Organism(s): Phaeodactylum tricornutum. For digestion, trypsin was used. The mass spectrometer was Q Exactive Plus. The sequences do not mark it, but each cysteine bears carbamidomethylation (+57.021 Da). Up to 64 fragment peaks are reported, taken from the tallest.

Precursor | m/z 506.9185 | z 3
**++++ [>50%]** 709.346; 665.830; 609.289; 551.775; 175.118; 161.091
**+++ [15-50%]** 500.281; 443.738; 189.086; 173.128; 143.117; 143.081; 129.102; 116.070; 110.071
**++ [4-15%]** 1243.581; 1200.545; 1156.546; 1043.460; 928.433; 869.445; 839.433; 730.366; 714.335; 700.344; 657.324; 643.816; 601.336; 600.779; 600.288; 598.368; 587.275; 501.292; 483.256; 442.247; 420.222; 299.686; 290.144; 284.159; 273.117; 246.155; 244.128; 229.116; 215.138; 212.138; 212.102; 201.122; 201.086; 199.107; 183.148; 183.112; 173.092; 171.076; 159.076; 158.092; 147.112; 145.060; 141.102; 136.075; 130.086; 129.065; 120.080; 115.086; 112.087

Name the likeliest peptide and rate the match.
TSIDSERETPIDR
Estimated confidence: 99%

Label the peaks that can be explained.
imm R-NH3	112.09
y1-NH3	158.09
a2	161.09
b2-H2O	171.08
SI-CO internal	173.13
y1	175.12
SI-H2O internal	183.11
b2	189.09
TP internal	199.11
SI internal	201.12
ID internal	229.12
y2-NH3	273.12
b3-H2O	284.16
y2	290.14
y7++	443.74
y4-NH3	483.26
y4	500.28
y9++	551.78
y10-H2O++	600.29
y10-NH3++	600.78
y10++	609.29
y11-NH3++	657.32
y11++	665.83
y12-H2O++	700.34
y12++	709.35
y6	730.37
y7-NH3	869.45
y10-NH3	1200.55

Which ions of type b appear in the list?
b2.

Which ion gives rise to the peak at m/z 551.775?
The ion observed at m/z 551.775 is y9++. It represents the last 9 residues (SERETPIDR), charge 2+.

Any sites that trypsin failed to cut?
1, located after R7.

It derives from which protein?
PDZ domain-containing protein (PHATRDRAFT_39961, B7GA35), residues 51 to 63.